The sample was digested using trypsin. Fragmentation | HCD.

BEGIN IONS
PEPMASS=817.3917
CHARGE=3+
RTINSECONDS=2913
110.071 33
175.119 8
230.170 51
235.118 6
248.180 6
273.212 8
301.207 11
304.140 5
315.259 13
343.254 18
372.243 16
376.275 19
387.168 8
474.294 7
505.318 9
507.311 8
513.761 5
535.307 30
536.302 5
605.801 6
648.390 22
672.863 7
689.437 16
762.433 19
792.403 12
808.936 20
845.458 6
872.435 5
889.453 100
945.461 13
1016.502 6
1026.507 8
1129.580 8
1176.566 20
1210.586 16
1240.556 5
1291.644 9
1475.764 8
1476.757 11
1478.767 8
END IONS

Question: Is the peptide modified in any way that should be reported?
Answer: Yes, this peptide carries a TMT 6/10/11-plex tag on the N-terminus and oxidation on M6.

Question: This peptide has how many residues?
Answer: 20 residues.

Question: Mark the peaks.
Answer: [(110.071, "Imm-H"), (175.119, "y1"), (230.170, "whole tag"), (235.118, "int(HP)"), (273.212, "a1"), (301.207, "b1"), (372.243, "b2"), (387.168, "int(PSMA)"), (507.311, "a3"), (513.761, "y9++"), (535.307, "b3"), (605.801, "y11++"), (648.390, "b4"), (762.433, "b5"), (792.403, "y7"), (872.435, "y8-NH3"), (889.453, "y8"), (1026.507, "y9"), (1176.566, "b9-CH4SO"), (1210.586, "y11")]

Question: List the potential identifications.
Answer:
* (+229.16)-AAYLNM(+15.99)SEDPSHPSMALNTR [99%]
Likely interfering peptide: (+229.16)-IMNNQDAIEK(+229.16), 2+, precursor 817.45. Ions: y1 376.275, b2 474.294, y2 505.318, y4 689.437, b6 945.461, b7 1016.502, b8 1129.580, y9 1291.644